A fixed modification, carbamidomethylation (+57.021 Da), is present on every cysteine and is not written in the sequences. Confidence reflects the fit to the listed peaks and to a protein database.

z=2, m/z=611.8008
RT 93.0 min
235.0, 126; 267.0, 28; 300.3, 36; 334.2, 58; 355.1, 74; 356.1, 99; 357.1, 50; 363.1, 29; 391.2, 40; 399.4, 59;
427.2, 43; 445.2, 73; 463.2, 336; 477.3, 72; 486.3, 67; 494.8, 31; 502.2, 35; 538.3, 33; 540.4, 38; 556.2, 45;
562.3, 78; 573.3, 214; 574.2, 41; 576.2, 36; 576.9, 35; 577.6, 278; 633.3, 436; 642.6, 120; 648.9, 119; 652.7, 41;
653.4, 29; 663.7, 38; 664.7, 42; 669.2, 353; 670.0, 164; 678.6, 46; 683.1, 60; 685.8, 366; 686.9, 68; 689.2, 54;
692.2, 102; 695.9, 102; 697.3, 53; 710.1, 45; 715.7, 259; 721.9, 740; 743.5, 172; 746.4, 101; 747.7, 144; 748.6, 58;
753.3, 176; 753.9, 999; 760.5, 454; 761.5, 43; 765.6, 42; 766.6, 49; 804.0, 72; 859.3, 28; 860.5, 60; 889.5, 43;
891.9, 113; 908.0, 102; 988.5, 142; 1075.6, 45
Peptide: AQYNIGIEVSE (firm, 99%)
Modified residues: none | Molecular formula: C53H83N13O20 | Cleavages seen: 7 of 10 | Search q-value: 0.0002 | Protein match: Putative D-3-phosphoglycerate dehydrogenase (SPCC364.07, P87228) | Organism: Schizosaccharomyces pombe
Fragment ions: 235.0 is y2 | 334.2 is y3 | 463.2 is y4 | 633.3 is y6 | 746.4 is y7 | 860.5 is y8 | 363.1 is b3 | 477.3 is b4 | 760.5 is b7 | 889.5 is b8 | 988.5 is b9 | 1075.6 is b10 | 445.2 is y4-H2O | 573.3 is b5-NH3 | 743.5 is b7-NH3 | 562.3 is a5 | 574.2 is b5-NH3 13C | 761.5 is b7 13C

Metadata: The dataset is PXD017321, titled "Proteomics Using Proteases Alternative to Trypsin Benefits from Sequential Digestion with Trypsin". The sample was prepared from Schizosaccharomyces pombe OY26. Recorded for this sample: strain: oy26; material: whole cell lysate; extract: in-gel digest with GluC. The proteins underwent Glu-C digestion. Recorded with CID fragmentation (instrument: LTQ Orbitrap Elite). Fragment tolerance: 0.5 m/z.